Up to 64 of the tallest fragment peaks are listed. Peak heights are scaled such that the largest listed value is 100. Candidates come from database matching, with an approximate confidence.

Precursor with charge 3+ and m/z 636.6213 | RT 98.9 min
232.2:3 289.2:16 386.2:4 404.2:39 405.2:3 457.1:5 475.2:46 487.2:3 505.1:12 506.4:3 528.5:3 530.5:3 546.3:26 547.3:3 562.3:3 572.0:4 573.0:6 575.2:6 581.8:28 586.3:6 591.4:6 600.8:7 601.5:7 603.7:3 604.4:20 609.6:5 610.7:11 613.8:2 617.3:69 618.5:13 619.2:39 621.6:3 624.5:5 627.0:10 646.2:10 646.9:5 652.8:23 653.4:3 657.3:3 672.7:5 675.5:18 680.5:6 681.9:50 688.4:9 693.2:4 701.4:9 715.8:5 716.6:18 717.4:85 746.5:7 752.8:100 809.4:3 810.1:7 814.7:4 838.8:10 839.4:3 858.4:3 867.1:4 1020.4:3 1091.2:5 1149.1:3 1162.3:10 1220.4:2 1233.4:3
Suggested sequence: GSYGGLGGGS(fo)DAAAAAAAADGGR
Conf.: very weak
Other possibilities: GS(fo)YGGLGGGSDAAAAAAAADGGR (very weak); (fo)-GSYGGLGGGSDAAAAAAAADGGR (very weak)
The site of the modification is ambiguous.
Precursor neutral mass: 1906.842 Da
Matched peaks for the leading candidate:
232.2 3 y2
289.2 16 y3
386.2 4 y4-H2O
404.2 39 y4
405.2 3 y4 iso1
457.1 5 y5-H2O
475.2 46 y5
487.2 3 ?
505.1 12 ?
506.4 3 ?
528.5 3 ?
530.5 3 ?
546.3 26 y6
547.3 3 y6 iso1
562.3 3 ?
572.0 4 ?
573.0 6 ?
575.2 6 ?
581.8 28 ?
586.3 6 ?
591.4 6 ?
600.8 7 ?
601.5 7 ?
603.7 3 ?
604.4 20 ?
609.6 5 ?
610.7 11 b15++
613.8 2 ?
617.3 69 y7
618.5 13 y7 iso1
619.2 39 ?
621.6 3 ?
624.5 5 ?
627.0 10 ?
646.2 10 b16++
646.9 5 ?
652.8 23 ?
653.4 3 ?
657.3 3 ?
672.7 5 ?
675.5 18 ?
680.5 6 ?
681.9 50 b17++
688.4 9 y8
693.2 4 ?
701.4 9 ?
715.8 5 ?
716.6 18 ?
717.4 85 b18++
746.5 7 ?
752.8 100 b19++
809.4 3 ?
810.1 7 ?
814.7 4 ?
838.8 10 b21++
839.4 3 ?
858.4 3 b22-H2O++
867.1 4 ?
1020.4 3 ?
1091.2 5 ?
1149.1 3 ?
1162.3 10 ?
1220.4 2 ?
1233.4 3 ?

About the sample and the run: Sample species: Trichonephila clavipes. Sample details: material: dragline silk. Enzyme: trypsin. Spectrometer: LTQ Orbitrap. The fragment scans are low resolution (about ±0.5 m/z).